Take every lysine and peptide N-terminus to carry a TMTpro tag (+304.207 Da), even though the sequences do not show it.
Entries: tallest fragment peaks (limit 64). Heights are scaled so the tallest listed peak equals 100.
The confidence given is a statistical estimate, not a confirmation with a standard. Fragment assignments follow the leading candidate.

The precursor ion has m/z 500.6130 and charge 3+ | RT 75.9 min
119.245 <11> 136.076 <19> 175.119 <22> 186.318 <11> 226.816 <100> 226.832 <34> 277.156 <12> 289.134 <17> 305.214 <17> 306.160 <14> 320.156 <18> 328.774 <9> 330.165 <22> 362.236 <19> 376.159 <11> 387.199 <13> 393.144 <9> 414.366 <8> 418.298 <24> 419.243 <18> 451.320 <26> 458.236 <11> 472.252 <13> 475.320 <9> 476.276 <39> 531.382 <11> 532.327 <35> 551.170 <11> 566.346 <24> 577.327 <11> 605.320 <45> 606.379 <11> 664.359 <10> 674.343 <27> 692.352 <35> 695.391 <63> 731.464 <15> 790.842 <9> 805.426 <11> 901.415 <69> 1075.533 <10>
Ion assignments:
y1 +R 175.119
y2 +M 306.160
y3 +L 419.243
y4 +L 532.327
y5 +Y 695.391
b1 +G 362.236
b2 +N 476.276
b3 +E 605.320
b4 +S 692.352
y2-NH3 289.134
b4-H2O 674.343
a3 577.327
a4 664.359
internal-IY 277.156
internal-ESI 330.165
imm Y 136.076
cleaved tag 305.214
Call: GNESIYLLMR - 0.99
PTMs: only the fixed ones | Chemical formula: C60[13C]7H111N15[15N]2O19S | Calculated monoisotopic mass: 1498.8138 Da | Explained intensity: 47% | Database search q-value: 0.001 | Neutral mass: 1498.817 Da | Order taken from the database: none

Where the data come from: Digestion enzyme: trypsin. Source instrument: Orbitrap Fusion Lumos.